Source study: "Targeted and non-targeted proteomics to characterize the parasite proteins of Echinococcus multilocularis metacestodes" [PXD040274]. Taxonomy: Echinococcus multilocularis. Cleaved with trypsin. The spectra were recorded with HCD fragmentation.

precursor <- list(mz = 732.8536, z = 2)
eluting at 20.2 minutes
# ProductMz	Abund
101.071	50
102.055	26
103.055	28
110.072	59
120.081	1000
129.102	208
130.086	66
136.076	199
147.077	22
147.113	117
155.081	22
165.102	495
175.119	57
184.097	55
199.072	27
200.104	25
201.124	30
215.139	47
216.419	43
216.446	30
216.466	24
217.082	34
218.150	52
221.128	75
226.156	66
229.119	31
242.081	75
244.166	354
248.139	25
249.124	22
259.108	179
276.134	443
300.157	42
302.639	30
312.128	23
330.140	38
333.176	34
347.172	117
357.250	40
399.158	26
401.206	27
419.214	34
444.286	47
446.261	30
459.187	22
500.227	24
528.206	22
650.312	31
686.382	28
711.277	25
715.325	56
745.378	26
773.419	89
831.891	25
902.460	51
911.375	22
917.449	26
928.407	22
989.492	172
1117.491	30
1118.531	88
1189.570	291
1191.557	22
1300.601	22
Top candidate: FQAESESNQSLPK
Certainty: 99%
Chemical formula: C62H97N17O24; Monoisotopic mass: 1463.6892 Da; Precursor mass error: +2.3 ppm; Share of listed intensity explained: 66%; Backbone bonds with an ion: 10 of 12; Protein: NECAP protein CG9132 (EmuJ_000149100, A0A087VZS0); Location: 142-154; Taxon: Echinococcus multilocularis
Peak labels: 147.113: y1, 244.166: y2, 357.250: y3, 444.286: y4, 686.382: y6, 773.419: y7, 902.460: y8, 989.492: y9, 1118.531: y10, 1189.570: y11, 276.134: b2, 347.172: b3, 129.102: y1-H2O, 130.086: y1-NH3, 226.156: y2-H2O, 650.312: y12-H2O++, 259.108: b2-NH3, 459.187: b4-NH3, 248.139: a2, 199.072: internal ES-H2O, 200.104: internal QA, 201.124: internal SL, 217.082: internal ES, 312.128: internal SNQ-H2O, 330.140: internal SNQ, 101.071: immonium Q, 102.055: immonium E, 120.081: immonium F